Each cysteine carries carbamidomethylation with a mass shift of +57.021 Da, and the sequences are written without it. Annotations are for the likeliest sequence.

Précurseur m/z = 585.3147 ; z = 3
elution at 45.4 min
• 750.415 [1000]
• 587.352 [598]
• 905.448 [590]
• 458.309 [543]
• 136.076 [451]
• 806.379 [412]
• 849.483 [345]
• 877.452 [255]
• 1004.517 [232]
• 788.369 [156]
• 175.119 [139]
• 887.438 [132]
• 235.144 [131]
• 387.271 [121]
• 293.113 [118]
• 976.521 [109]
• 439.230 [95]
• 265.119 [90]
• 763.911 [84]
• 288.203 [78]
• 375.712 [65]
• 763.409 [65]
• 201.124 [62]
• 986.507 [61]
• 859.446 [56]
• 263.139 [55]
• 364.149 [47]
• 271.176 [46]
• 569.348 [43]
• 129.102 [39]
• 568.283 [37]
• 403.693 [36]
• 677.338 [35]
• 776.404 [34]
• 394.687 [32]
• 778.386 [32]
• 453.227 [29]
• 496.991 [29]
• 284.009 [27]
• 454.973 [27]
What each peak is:
immonium Y: 136.08
y1+: 175.12
a2+: 201.12
int. VY-CO: 235.14
int. VY: 263.14
int. YE-CO: 265.12
y2-NH3+: 271.18
y2+: 288.20
int. YE: 293.11
int. YEA: 364.15
y6++: 375.71
y3+: 387.27
b8-H2O++: 394.69
b8++: 403.69
b9++: 453.23
y4+: 458.31
b6-H2O+: 568.28
y5+: 587.35
y6+: 750.42
y14++: 763.41
y14++ isotope: 763.91
a8+: 778.39
b8-H2O+: 788.37
b8+: 806.38
y7+: 849.48
a9+: 877.45
b9-H2O+: 887.44
b9+: 905.45
a10+: 976.52
b10-H2O+: 986.51
b10+: 1004.52
Possible peptides: {"EVGRGSYGVVYEAVIR": "99%"}
Modified residues: none
Formula: C78H124N22O24
Calculated monoisotopic mass: 1752.9159 Da
Precursor mass error: +3.6 ppm
Intensity explained: 94%
Protein: Serine/threonine-protein kinase PDIK1L (PDIK1L, Q8N165)
Position in protein: 13-28
Organism: Homo sapiens
Order taken from the database: E1-V2, G3-G8

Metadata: The material is from Homo sapiens. The proteins underwent trypsin digestion. Peptides were fragmented with HCD.